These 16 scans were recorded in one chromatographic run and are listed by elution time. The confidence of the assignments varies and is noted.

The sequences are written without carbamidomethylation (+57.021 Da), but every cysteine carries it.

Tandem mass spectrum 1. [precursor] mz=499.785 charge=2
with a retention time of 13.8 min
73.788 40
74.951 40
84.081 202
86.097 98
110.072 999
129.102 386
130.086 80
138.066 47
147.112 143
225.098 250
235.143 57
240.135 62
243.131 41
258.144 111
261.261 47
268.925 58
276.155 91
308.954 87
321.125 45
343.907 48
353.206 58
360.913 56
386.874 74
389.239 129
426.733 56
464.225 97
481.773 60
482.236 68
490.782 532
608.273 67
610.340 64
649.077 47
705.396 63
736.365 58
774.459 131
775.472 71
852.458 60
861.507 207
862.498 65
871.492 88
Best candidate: HSGSIKLEK
Certainty: 0.99
Molecular formula: C43H75N13O14
Theoretical neutral mass: 997.5556 Da
Intensity explained: 74%
Annotation: 147.112 [y1], 276.155 [y2], 389.239 [y3], 861.507 [y8], 225.098 [b2], 482.236 [b5], 610.340 [b6], 852.458 [b8], 426.733 [b8 2+], 129.102 [y1-H2O], 130.086 [y1-NH3], 258.144 [y2-H2O], 464.225 [b5-H2O], 705.396 [b7-H2O], 353.206 [b7-H2O 2+], 490.782 [parent-H2O 2+], 84.081 [immonium K-NH3], 86.097 [immonium L/I], 110.072 [immonium H]

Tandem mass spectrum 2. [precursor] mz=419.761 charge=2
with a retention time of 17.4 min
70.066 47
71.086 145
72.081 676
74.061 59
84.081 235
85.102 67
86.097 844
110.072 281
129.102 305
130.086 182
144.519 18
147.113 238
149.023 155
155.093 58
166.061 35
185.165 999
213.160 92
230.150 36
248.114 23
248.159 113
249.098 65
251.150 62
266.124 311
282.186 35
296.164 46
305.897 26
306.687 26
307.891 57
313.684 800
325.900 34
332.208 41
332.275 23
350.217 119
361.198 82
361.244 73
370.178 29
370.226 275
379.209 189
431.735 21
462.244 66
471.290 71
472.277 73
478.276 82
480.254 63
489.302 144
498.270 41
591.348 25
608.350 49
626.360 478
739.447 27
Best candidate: VIHQLTK
Certainty: 0.99
Molecular formula: C38H67N11O10
Theoretical neutral mass: 837.5072 Da
Intensity explained: 86%
Annotation: 147.113 [y1], 248.159 [y2], 361.244 [y3], 489.302 [y4], 626.360 [y5], 313.684 [y5 2+], 739.447 [y6], 370.226 [y6 2+], 213.160 [b2], 350.217 [b3], 478.276 [b4], 129.102 [y1-H2O], 130.086 [y1-NH3], 230.150 [y2-H2O], 471.290 [y4-H2O], 472.277 [y4-NH3], 608.350 [y5-H2O], 332.208 [b3-H2O], 185.165 [a2], 251.150 [int(IH)], 266.124 [int(HQ)], 379.209 [int(IHQ)], 480.254 [int(HQLT)], 72.081 [immonium V], 74.061 [immonium T], 84.081 [immonium K-NH3], 86.097 [immonium L/I], 110.072 [immonium H]

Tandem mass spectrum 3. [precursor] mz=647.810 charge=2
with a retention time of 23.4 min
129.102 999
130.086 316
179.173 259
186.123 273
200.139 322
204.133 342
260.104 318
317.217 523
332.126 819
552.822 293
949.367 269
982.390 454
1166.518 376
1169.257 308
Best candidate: KAICMSGEEAAK
Certainty: 0.90
Molecular formula: C52H91N15O19S2
Theoretical neutral mass: 1293.6057 Da
Intensity explained: 42%
Annotation: 982.390 [y9], 1166.518 [y11], 200.139 [b2], 129.102 [y1-H2O], 130.086 [y1-NH3]

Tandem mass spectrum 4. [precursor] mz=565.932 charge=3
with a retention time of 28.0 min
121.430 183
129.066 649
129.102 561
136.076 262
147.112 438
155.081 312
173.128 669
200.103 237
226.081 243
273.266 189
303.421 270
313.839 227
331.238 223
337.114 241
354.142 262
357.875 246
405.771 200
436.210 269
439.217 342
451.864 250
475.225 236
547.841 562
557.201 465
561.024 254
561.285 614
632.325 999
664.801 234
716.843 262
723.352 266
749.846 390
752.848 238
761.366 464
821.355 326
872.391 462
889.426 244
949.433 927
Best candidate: GAASGM(ox)KQPEFHYEK
Certainty: 0.90
Molecular formula: C74H110N20O24S
Theoretical neutral mass: 1694.7723 Da
Intensity explained: 30%
Annotation: 147.112 [y1], 439.217 [y3], 723.352 [y5], 949.433 [y7], 475.225 [y7 2+], 129.066 [b2], 200.103 [b3], 129.102 [y1-H2O], 136.076 [immonium Y]

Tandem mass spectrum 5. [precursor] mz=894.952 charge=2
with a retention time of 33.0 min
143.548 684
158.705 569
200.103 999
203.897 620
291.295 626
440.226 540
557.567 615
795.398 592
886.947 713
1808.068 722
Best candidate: AQASVDEDKAKELEQK
Certainty: 0.60
Annotation: 795.398 [y14 2+], 200.103 [b2]

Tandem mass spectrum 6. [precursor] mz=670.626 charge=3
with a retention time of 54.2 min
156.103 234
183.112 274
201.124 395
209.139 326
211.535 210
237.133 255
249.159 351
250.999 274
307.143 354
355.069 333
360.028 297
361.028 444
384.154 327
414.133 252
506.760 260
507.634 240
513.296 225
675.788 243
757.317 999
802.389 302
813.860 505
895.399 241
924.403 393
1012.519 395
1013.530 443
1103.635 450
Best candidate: YGYIYVDRDNDGNGTCK
Certainty: 0.90
Molecular formula: C85H124N24O31S
Theoretical neutral mass: 2008.8585 Da
Intensity explained: 30%
Annotation: 307.143 [y2], 675.788 [y12 2+], 757.317 [y13 2+], 813.860 [y14 2+], 895.399 [y15 2+], 384.154 [b3]

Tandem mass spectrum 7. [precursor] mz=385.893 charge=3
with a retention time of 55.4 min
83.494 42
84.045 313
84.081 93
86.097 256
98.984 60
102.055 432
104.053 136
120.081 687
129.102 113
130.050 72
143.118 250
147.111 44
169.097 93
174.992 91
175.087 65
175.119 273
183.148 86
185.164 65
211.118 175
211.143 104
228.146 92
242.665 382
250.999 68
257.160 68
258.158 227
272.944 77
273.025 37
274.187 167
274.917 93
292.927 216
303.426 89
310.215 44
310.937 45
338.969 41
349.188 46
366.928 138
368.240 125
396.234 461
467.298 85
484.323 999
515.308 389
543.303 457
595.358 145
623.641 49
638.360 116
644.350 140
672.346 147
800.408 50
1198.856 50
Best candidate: ARPAFEPLVR
Certainty: 0.99
Molecular formula: C53H86N16O13
Theoretical neutral mass: 1154.6560 Da
Intensity explained: 72%
Annotation: 175.119 [y1], 274.187 [y2], 484.323 [y4], 242.665 [y4 2+], 228.146 [b2], 396.234 [b4], 543.303 [b5], 672.346 [b6], 257.160 [y2-NH3], 467.298 [y4-NH3], 595.358 [y5-H2O], 211.118 [b2-NH3], 368.240 [a4], 515.308 [a5], 644.350 [a6], 169.097 [int(PA)], 183.148 [int(PL-CO)], 211.143 [int(PL)], 310.215 [int(PLV)], 84.045 [immonium E-H2O], 86.097 [immonium L/I], 102.055 [immonium E], 120.081 [immonium F]

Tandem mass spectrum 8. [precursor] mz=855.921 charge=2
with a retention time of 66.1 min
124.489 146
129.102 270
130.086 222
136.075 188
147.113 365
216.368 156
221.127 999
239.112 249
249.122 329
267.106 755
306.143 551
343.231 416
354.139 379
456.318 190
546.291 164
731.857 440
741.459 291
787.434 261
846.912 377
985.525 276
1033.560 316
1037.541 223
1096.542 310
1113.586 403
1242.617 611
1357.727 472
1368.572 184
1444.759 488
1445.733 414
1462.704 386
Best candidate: TFGYEQEDERLPVK
Certainty: 0.99
Molecular formula: C76H115N19O26
Theoretical neutral mass: 1709.8261 Da
Intensity explained: 61%
Annotation: 147.113 [y1], 343.231 [y3], 456.318 [y4], 741.459 [y6], 985.525 [y8], 1113.586 [y9], 1242.617 [y10], 1462.704 [y12], 731.857 [y12 2+], 249.122 [b2], 306.143 [b3], 129.102 [y1-H2O], 130.086 [y1-NH3], 1096.542 [y9-NH3], 221.127 [a2], 846.912 [parent-H2O 2+], 136.075 [immonium Y]

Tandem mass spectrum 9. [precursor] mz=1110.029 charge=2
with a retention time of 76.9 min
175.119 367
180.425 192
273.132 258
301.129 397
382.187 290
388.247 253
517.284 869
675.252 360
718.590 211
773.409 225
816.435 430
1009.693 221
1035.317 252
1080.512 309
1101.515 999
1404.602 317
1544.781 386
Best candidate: HYVCDTSVVLNDALDEGRR
Certainty: 0.90
Molecular formula: C92H147N29O33S
Theoretical neutral mass: 2218.0437 Da
Intensity explained: 73%
Annotation: 175.119 [y1], 388.247 [y3], 517.284 [y4], 816.435 [y7], 1544.781 [y14], 301.129 [b2], 675.252 [b5], 382.187 [b3-H2O], 273.132 [a2], 1101.515 [parent-NH3 2+]

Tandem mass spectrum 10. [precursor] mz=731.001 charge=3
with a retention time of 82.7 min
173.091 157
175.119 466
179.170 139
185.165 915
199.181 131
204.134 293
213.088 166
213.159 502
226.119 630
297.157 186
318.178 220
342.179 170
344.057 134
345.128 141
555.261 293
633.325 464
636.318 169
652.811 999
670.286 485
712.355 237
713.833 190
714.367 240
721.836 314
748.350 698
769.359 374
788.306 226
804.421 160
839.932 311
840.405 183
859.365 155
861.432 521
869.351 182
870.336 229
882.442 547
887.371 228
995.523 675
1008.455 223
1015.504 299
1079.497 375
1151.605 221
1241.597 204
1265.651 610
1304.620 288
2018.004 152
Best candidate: ASENAEADVPQAM(ox)IDTELDR
Certainty: 0.90
Molecular formula: C88H143N25O38S
Theoretical neutral mass: 2189.9747 Da
Intensity explained: 37%
Annotation: 175.119 [y1], 633.325 [y5], 748.350 [y6], 861.432 [y7], 1008.455 [y8], 1079.497 [y9], 1304.620 [y11], 652.811 [y11 2+], 788.306 [b8], 887.371 [b9], 1015.504 [y9-CH4SO], 869.351 [b9-H2O], 870.336 [b9-NH3], 297.157 [int(PQA)]

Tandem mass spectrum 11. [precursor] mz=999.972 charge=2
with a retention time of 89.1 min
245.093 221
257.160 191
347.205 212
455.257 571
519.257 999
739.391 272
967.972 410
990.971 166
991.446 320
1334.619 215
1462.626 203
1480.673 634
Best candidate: GFGILNHTFDSYQPM(ox)QK
Certainty: 0.60
Annotation: 519.257 [y4], 739.391 [b7], 1480.673 [b13], 257.160 [y2-H2O], 1334.619 [b12-H2O], 967.972 [parent-CH4SO 2+], 990.971 [parent-H2O 2+], 991.446 [parent-NH3 2+], 245.093 [int(PM(ox))]

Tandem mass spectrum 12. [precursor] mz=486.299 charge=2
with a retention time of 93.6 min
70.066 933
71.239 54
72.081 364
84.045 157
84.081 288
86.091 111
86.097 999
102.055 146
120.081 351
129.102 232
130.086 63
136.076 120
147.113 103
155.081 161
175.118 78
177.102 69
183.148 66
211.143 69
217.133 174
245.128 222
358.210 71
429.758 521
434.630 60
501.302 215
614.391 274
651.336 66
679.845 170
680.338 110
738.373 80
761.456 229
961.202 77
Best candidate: IPFIGPISK
Certainty: 0.99
Molecular formula: C48H78N10O11
Theoretical neutral mass: 970.5852 Da
Intensity explained: 75%
Annotation: 147.113 [y1], 501.302 [y5], 614.391 [y6], 761.456 [y7], 429.758 [y8 2+], 211.143 [b2], 358.210 [b3], 129.102 [y1-H2O], 130.086 [y1-NH3], 183.148 [a2], 155.081 [int(GP)], 217.133 [int(PF-CO)], 245.128 [int(PF)], 70.066 [immonium P], 84.081 [immonium K-NH3], 86.097 [immonium L/I], 120.081 [immonium F]

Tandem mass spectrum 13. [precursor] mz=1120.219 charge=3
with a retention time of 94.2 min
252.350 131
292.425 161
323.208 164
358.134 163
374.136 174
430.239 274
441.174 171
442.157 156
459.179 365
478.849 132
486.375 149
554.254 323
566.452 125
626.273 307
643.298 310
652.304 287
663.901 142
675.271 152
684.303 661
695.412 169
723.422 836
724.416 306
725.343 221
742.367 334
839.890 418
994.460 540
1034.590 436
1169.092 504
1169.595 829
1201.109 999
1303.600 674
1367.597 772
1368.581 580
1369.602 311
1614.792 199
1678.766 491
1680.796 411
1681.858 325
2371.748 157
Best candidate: NNETLAVTDPPKGFPVPTLPEM(ox)PNEHSPGTR
Certainty: 0.90
Molecular formula: C146H228N40O49S
Theoretical neutral mass: 3357.6300 Da
Intensity explained: 66%
Annotation: 430.239 [y4], 994.460 [y9], 1367.597 [y12], 684.303 [y12 2+], 1678.766 [y15], 839.890 [y15 2+], 1201.109 [y22 2+], 358.134 [b3], 459.179 [b4], 643.298 [b6], 742.367 [b7], 1303.600 [y12-CH4SO], 652.304 [y12-CH4SO 2+], 1169.092 [y22-CH4SO 2+], 441.174 [b4-H2O], 442.157 [b4-NH3], 554.254 [b5-H2O], 626.273 [b6-NH3], 725.343 [b7-NH3], 323.208 [int(PPK)], 374.136 [int(PEM(ox))], 1169.595 [y22-CH4SO 2+ isotope]

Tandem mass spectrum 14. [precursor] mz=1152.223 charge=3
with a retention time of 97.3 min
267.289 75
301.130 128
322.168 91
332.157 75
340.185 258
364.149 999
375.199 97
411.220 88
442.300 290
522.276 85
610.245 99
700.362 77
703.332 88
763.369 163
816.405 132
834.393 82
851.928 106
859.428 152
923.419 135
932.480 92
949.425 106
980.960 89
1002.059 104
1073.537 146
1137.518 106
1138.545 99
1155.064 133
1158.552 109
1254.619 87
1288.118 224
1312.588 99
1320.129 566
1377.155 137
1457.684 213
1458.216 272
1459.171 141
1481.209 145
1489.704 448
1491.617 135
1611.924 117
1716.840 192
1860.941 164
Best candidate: AYELPELPYAYDALEPHIDKETM(ox)NIHHTK
Certainty: 0.90
Molecular formula: C156H232N38O49S
Theoretical neutral mass: 3453.6551 Da
Intensity explained: 49%
Annotation: 522.276 [y4], 1254.619 [y10], 1716.840 [y14], 1320.129 [y22 2+], 1489.704 [y25 2+], 364.149 [b3], 703.332 [b6], 816.405 [b7], 1288.118 [y22-CH4SO 2+], 1481.209 [y25-NH3 2+], 332.157 [int(PYA)], 340.185 [int(ELP)], 411.220 [int(ALEP)], 610.245 [int(PYAYD)]

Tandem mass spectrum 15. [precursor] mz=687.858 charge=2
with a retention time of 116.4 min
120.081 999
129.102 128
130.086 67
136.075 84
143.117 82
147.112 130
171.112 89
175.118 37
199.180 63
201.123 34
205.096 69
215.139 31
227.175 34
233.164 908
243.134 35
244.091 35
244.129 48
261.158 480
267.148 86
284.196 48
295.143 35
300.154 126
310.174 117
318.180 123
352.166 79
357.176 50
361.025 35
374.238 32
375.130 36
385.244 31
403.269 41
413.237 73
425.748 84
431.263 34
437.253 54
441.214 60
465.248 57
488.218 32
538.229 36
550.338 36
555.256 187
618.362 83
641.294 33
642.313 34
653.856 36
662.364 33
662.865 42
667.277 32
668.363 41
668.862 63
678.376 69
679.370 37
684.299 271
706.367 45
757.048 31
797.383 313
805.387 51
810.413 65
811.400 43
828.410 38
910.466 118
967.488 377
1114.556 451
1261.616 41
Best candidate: LFFGLIENMYK
Certainty: 0.99
Molecular formula: C67H99N13O16S
Theoretical neutral mass: 1373.7053 Da
Intensity explained: 83%
Annotation: 147.112 [y1], 310.174 [y2], 441.214 [y3], 555.256 [y4], 684.299 [y5], 797.383 [y6], 910.466 [y7], 967.488 [y8], 1114.556 [y9], 1261.616 [y10], 261.158 [b2], 465.248 [b4], 129.102 [y1-H2O], 130.086 [y1-NH3], 538.229 [y4-NH3], 667.277 [y5-NH3], 233.164 [a2], 437.253 [a4], 143.117 [int(GL-CO)], 171.112 [int(GL)], 199.180 [int(LI-CO)], 205.096 [int(FG)], 215.139 [int(IE-CO)], 227.175 [int(LI)], 243.134 [int(IE)], 244.091 [int(EN)], 267.148 [int(FF-CO)], 284.196 [int(GLI)], 295.143 [int(FF)], 318.180 [int(FGL)], 352.166 [int(FFG)], 357.176 [int(IEN)], 375.130 [int(ENM)], 413.237 [int(GLIE)], 431.263 [int(FGLI)], 488.218 [int(IENM)], 120.081 [immonium F], 136.075 [immonium Y]

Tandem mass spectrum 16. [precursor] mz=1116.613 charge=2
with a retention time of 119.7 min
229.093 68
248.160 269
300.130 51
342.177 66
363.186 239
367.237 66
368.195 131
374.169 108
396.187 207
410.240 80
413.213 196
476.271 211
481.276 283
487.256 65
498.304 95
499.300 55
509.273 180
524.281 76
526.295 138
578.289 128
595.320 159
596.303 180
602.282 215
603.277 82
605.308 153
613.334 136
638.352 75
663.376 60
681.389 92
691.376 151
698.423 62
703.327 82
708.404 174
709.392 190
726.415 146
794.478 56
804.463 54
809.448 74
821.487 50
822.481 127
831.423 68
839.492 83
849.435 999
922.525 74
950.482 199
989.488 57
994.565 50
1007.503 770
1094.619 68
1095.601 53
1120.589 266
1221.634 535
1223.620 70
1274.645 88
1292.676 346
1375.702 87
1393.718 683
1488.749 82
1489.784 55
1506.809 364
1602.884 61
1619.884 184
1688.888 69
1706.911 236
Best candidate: LAGGNLSLLTATLGTPFEIDTK
Certainty: 0.99
Molecular formula: C100H166N24O33
Theoretical neutral mass: 2231.2049 Da
Intensity explained: 80%
Annotation: 248.160 [y2], 363.186 [y3], 476.271 [y4], 605.308 [y5], 849.435 [y7], 950.482 [y8], 1007.503 [y9], 1120.589 [y10], 1221.634 [y11], 1292.676 [y12], 1393.718 [y13], 1506.809 [y14], 1619.884 [y15], 1706.911 [y16], 413.213 [b5], 526.295 [b6], 613.334 [b7], 726.415 [b8], 839.492 [b9], 831.423 [y7-H2O], 989.488 [y9-H2O], 1375.702 [y13-H2O], 1489.784 [y14-NH3], 396.187 [b5-NH3], 509.273 [b6-NH3], 595.320 [b7-H2O], 596.303 [b7-NH3], 708.404 [b8-H2O], 709.392 [b8-NH3], 821.487 [b9-H2O], 1094.619 [b12-H2O], 1095.601 [b12-NH3], 498.304 [a6], 698.423 [a8], 229.093 [int(GGN)], 300.130 [int(AGGN)], 342.177 [int(GGNL)], 374.169 [int(PFE)], 487.256 [int(PFEI)], 602.282 [int(PFEID)], 703.327 [int(PFEIDT)]

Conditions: Sample species: Bacillus atrophaeus ATCC 9372. Digestion of the proteins employed trypsin. Data acquired on Q Exactive HF.